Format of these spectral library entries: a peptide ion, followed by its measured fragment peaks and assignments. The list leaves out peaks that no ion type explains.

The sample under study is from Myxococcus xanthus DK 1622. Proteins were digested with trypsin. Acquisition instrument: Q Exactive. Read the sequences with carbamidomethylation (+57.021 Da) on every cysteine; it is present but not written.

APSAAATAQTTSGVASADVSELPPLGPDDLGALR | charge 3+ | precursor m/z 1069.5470
m/z 274.103 intensiteit 24 int. SAD
m/z 308.197 intensiteit 64 int. LPP
m/z 327.166 intensiteit 23 b4
m/z 345.141 intensiteit 73 int. ASAD
m/z 365.220 intensiteit 19 int. PPLG
m/z 398.204 intensiteit 46 b5
m/z 469.240 intensiteit 57 b6
m/z 529.347 intensiteit 69 y5
m/z 562.312 intensiteit 37 y11++
m/z 570.288 intensiteit 52 b7
m/z 610.836 intensiteit 660 y12++
m/z 641.329 intensiteit 23 b8
m/z 644.372 intensiteit 47 y6
m/z 769.384 intensiteit 61 b9
m/z 856.458 intensiteit 56 y8
m/z 870.431 intensiteit 44 b10
m/z 913.477 intensiteit 102 y9
m/z 971.481 intensiteit 48 b11
m/z 1026.555 intensiteit 43 y10
m/z 1115.533 intensiteit 52 b13
m/z 1118.582 intensiteit 22 y23++
m/z 1123.604 intensiteit 85 y11
m/z 1196.589 intensiteit 24 b14-H2O
m/z 1202.656 intensiteit 85 y12-H2O
m/z 1214.600 intensiteit 102 b14
m/z 1220.665 intensiteit 999 y12
m/z 1285.644 intensiteit 61 b15
m/z 1333.746 intensiteit 66 y13
m/z 1462.806 intensiteit 41 y14
m/z 1549.817 intensiteit 62 y15
m/z 1558.742 intensiteit 45 b18
m/z 1986.963 intensiteit 44 b22
Confidence: 98%

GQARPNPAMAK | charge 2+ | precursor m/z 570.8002
m/z 84.082 intensiteit 514 immonium K-NH3
m/z 104.053 intensiteit 485 immonium M
m/z 129.103 intensiteit 999 y1-H2O
m/z 130.086 intensiteit 260 y1-NH3
m/z 147.113 intensiteit 743 y1
m/z 158.092 intensiteit 520 a2
m/z 186.087 intensiteit 513 b2
m/z 218.150 intensiteit 723 y2
m/z 361.191 intensiteit 515 b7++
m/z 396.708 intensiteit 215 b8++
m/z 624.317 intensiteit 522 b6
m/z 792.409 intensiteit 568 b8
m/z 895.460 intensiteit 251 a9
m/z 923.451 intensiteit 727 b9
m/z 994.483 intensiteit 213 b10
Confidence: 99%

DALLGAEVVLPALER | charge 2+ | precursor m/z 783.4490
m/z 143.118 intensiteit 101 int. LG-CO
m/z 157.134 intensiteit 88 int. AL-CO
m/z 159.077 intensiteit 121 a2
m/z 169.097 intensiteit 73 int. PA
m/z 171.112 intensiteit 167 int. LG
m/z 175.119 intensiteit 434 y1
m/z 185.129 intensiteit 134 int. AL
m/z 187.071 intensiteit 551 b2
m/z 199.180 intensiteit 160 int. LL-CO
m/z 201.086 intensiteit 44 int. AE
m/z 211.144 intensiteit 74 int. LP
m/z 227.175 intensiteit 97 int. LL
m/z 242.149 intensiteit 99 int. LGA
m/z 258.109 intensiteit 95 int. GAE
m/z 272.159 intensiteit 156 a3
m/z 300.155 intensiteit 999 b3
m/z 357.175 intensiteit 186 int. GAEV
m/z 371.192 intensiteit 109 int. LGAE
m/z 413.241 intensiteit 125 b4
m/z 442.267 intensiteit 113 a5
m/z 470.263 intensiteit 138 b5
m/z 513.303 intensiteit 41 y9++
m/z 541.299 intensiteit 102 b6
m/z 568.309 intensiteit 103 y5-NH3
m/z 585.337 intensiteit 657 y5
m/z 670.341 intensiteit 143 b7
m/z 698.419 intensiteit 474 y6
m/z 769.408 intensiteit 82 b8
m/z 797.487 intensiteit 764 y7
m/z 896.556 intensiteit 491 y8
m/z 1025.600 intensiteit 487 y9
m/z 1096.634 intensiteit 261 y10
m/z 1153.657 intensiteit 905 y11
m/z 1266.734 intensiteit 192 y12
Confidence: 99%

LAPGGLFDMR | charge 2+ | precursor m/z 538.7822
m/z 86.097 intensiteit 999 immonium L/I
m/z 104.053 intensiteit 84 immonium M
m/z 120.081 intensiteit 164 immonium F
m/z 127.087 intensiteit 111 int. PG-CO
m/z 143.118 intensiteit 80 int. GL-CO
m/z 155.082 intensiteit 218 int. PG
m/z 157.134 intensiteit 247 a2
m/z 171.113 intensiteit 58 int. GL
m/z 175.119 intensiteit 189 y1
m/z 185.129 intensiteit 144 b2
m/z 212.103 intensiteit 213 int. PGG
m/z 306.159 intensiteit 788 y2
m/z 325.186 intensiteit 107 int. PGGL
m/z 421.186 intensiteit 38 y3
m/z 446.721 intensiteit 476 y8++
m/z 568.255 intensiteit 159 y4
m/z 587.283 intensiteit 124 int. PGGLFD
m/z 681.340 intensiteit 38 y5
m/z 738.360 intensiteit 202 y6
m/z 795.382 intensiteit 637 y7
m/z 892.436 intensiteit 250 y8
Confidence: 99%